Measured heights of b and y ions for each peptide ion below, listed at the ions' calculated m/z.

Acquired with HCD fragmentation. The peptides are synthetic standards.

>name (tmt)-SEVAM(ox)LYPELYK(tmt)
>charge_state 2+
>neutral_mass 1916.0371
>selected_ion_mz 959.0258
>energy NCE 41
317.20 = 26 [b1]; 376.28 = 53 [y1]; 446.24 = 100 [b2]; 539.34 = 40 [y2]; 545.31 = 64 [b3]
616.35 = 86 [b4]; 652.42 = 29 [y3]; 763.39 = 22 [b5]; 781.47 = 7 [y4]; 876.47 = 13 [b6]
878.52 = 71 [y5]; 1039.53 = 4 [b7]; 1041.58 = 16 [y6]; 1154.67 = 5 [y7]

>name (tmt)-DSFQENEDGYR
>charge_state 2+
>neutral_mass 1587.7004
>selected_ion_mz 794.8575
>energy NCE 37
175.12 = 28 [y1]; 338.18 = 2 [y2]; 345.20 = 24 [b1]; 395.20 = 100 [y3]; 432.23 = 14 [b2]
510.23 = 13 [y4]; 579.30 = 17 [b3]; 639.27 = 3 [y5]; 707.36 = 19 [b4]; 753.32 = 10 [y6]
836.40 = 15 [b5]; 882.36 = 5 [y7]; 950.44 = 10 [b6]; 1010.42 = 5 [y8]; 1079.48 = 7 [b7]
1157.49 = 5 [y9]; 1194.51 = 23 [b8]; 1244.52 = 23 [y10]; 1251.53 = 7 [b9]; 1414.60 = 5 [b10]

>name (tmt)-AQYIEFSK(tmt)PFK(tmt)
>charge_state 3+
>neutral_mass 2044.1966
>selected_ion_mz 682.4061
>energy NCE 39
301.21 = 32 [b1]; 376.28 = 36 [y1]; 429.27 = 37 [b2]; 489.33 = 15 [y4 2+]; 523.34 = 9 [y2]
532.85 = 14 [y5 2+]; 592.33 = 31 [b3]; 606.38 = 27 [y6 2+]; 620.40 = 100 [y3]; 670.90 = 16 [y7 2+]
705.41 = 20 [b4]; 713.41 = 34 [b8 2+]; 727.44 = 6 [y8 2+]; 808.98 = 16 [y9 2+]; 834.46 = 26 [b5]
835.47 = 12 [b10 2+]; 873.01 = 8 [y10 2+]; 977.65 = 4 [y4]; 981.52 = 10 [b6]; 1064.69 = 6 [y5]
1068.56 = 8 [b7]; 1211.76 = 5 [y6]; 1340.80 = 6 [y7]

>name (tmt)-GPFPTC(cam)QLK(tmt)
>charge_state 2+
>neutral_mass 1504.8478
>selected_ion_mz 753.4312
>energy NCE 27
287.19 = 77 [b1]; 376.28 = 90 [y1]; 384.24 = 11 [b2]; 488.28 = 29 [y6 2+]; 489.36 = 28 [y2]
531.31 = 100 [b3]; 561.81 = 3 [y7 2+]; 610.34 = 29 [y8 2+]; 617.42 = 15 [y3]; 628.37 = 2 [b4]
729.41 = 13 [b5]; 777.45 = 20 [y4]; 878.50 = 8 [y5]; 889.44 = 8 [b6]; 975.55 = 73 [y6]
1017.50 = 12 [b7]; 1122.62 = 5 [y7]; 1130.59 = 13 [b8]; 1219.67 = 21 [y8]

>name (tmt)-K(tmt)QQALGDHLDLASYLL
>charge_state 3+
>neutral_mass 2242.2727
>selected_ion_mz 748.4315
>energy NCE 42
245.19 = 3 [y2]; 294.22 = 3 [b1 2+]; 358.25 = 1 [b2 2+]; 422.28 = 5 [b3 2+]; 457.79 = 9 [b4 2+]
514.34 = 6 [b5 2+]; 542.85 = 6 [b6 2+]; 587.43 = 7 [b1]; 600.36 = 100 [b7 2+]; 668.89 = 25 [b8 2+]
725.43 = 2 [b9 2+]; 782.95 = 13 [b10 2+]; 839.49 = 1 [b11 2+]; 843.55 = 2 [b3]; 914.58 = 1 [b4]
1199.71 = 3 [b7]

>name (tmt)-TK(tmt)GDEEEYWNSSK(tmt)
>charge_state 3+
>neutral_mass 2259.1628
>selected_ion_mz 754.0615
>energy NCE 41
331.22 = 8 [b1]; 376.28 = 33 [y1]; 430.77 = 71 [b4 2+]; 463.31 = 31 [y2]; 495.29 = 22 [b5 2+]
550.34 = 58 [y3]; 559.81 = 50 [b6 2+]; 624.33 = 100 [b7 2+]; 664.38 = 73 [y4]; 688.48 = 5 [b2]
705.86 = 28 [b8 2+]; 798.90 = 7 [b9 2+]; 850.46 = 33 [y5]; 855.92 = 4 [b10 2+]; 860.52 = 20 [b4]
965.48 = 5 [y12 2+]; 989.57 = 6 [b5]; 1013.53 = 11 [y6]; 1118.61 = 17 [b6]; 1142.57 = 5 [y7]
1247.65 = 27 [b7]; 1271.61 = 3 [y8]; 1400.65 = 5 [y9]; 1410.72 = 11 [b8]

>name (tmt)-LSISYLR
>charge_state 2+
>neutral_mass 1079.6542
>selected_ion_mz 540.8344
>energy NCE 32
175.12 = 100 [y1]; 288.20 = 16 [y2]; 343.25 = 28 [b1]; 430.29 = 14 [b2]; 538.30 = 9 [y4]
543.37 = 20 [b3]; 630.40 = 54 [b4]; 651.38 = 9 [y5]; 738.41 = 50 [y6]; 793.47 = 85 [b5]
906.55 = 49 [b6]

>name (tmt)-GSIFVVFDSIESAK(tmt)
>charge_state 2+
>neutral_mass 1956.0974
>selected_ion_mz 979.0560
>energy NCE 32
374.22 = 2 [b2]; 376.28 = 6 [y1]; 447.31 = 2 [y2]; 487.31 = 4 [b3]; 534.34 = 4 [y3]
634.38 = 5 [b4]; 663.39 = 2 [y4]; 733.44 = 6 [b5]; 832.51 = 5 [b6]; 863.50 = 5 [y6]
979.58 = 100 [b7]; 1094.61 = 4 [b8]; 1125.60 = 4 [y8]; 1224.67 = 4 [y9]; 1323.74 = 2 [y10]
1423.77 = 1 [b11]; 1470.80 = 2 [y11]

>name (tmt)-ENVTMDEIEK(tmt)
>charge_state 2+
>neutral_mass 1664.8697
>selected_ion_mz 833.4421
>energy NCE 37
359.21 = 71 [b1]; 376.28 = 87 [y1]; 473.26 = 100 [b2]; 505.32 = 56 [y2]; 572.32 = 58 [b3]
618.40 = 35 [y3]; 673.37 = 46 [b4]; 747.45 = 59 [y4]; 804.41 = 18 [b5]; 862.47 = 28 [y5]
919.44 = 81 [b6]; 993.51 = 23 [y6]; 1048.48 = 52 [b7]; 1094.56 = 35 [y7]; 1161.57 = 19 [b8]
1193.63 = 9 [y8]; 1290.61 = 18 [b9]; 1307.67 = 14 [y9]

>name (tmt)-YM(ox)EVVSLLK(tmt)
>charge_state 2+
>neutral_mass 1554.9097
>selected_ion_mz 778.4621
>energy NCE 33
376.28 = 100 [y1]; 393.23 = 66 [b1]; 489.36 = 47 [y2]; 540.27 = 12 [b2]; 602.44 = 22 [y3]
669.31 = 25 [b3]; 689.48 = 58 [y4]; 768.38 = 25 [b4]; 788.54 = 45 [y5]; 867.45 = 16 [b5]
887.61 = 19 [y6]; 954.48 = 7 [b6]; 1016.66 = 9 [y7]; 1067.56 = 7 [b7]; 1163.69 = 6 [y8]
1180.65 = 10 [b8]

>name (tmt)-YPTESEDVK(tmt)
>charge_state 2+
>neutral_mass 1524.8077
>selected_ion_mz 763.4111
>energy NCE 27
376.28 = 16 [y1]; 393.23 = 100 [b1]; 475.34 = 52 [y2]; 490.29 = 2 [b2]; 567.30 = 13 [y8 2+]
590.37 = 6 [y3]; 591.33 = 2 [b3]; 719.41 = 2 [y4]; 720.38 = 7 [b4]; 806.45 = 7 [y5]
935.49 = 1 [y6]; 936.45 = 2 [b6]; 1051.48 = 15 [b7]; 1133.59 = 31 [y8]; 1150.55 = 2 [b8]

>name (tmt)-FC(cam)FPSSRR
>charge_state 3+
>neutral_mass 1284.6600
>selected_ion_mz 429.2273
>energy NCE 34
175.12 = 48 [y1]; 209.63 = 4 [y3 2+]; 253.15 = 2 [y4 2+]; 301.67 = 26 [y5 2+]; 331.22 = 1 [y2]
375.21 = 8 [y6 2+]; 377.24 = 30 [b1]; 418.25 = 6 [y3]; 455.22 = 18 [y7 2+]; 505.28 = 12 [y4]
537.27 = 100 [b2]; 556.28 = 17 [b7 2+]; 602.34 = 25 [y5]; 684.34 = 28 [b3]; 749.41 = 2 [y6]
868.42 = 1 [b5]; 909.44 = 2 [y7]

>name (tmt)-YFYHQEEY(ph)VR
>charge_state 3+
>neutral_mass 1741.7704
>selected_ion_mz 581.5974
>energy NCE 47
175.12 = 42 [y1]; 274.19 = 8 [y2]; 393.23 = 100 [b1]; 420.72 = 2 [b4 2+]; 484.75 = 3 [b5 2+]
517.22 = 12 [y3]; 540.30 = 86 [b2]; 549.27 = 1 [b6 2+]; 646.26 = 11 [y4]; 703.37 = 30 [b3]
775.30 = 4 [y5]; 840.42 = 3 [b4]; 1040.42 = 1 [y7]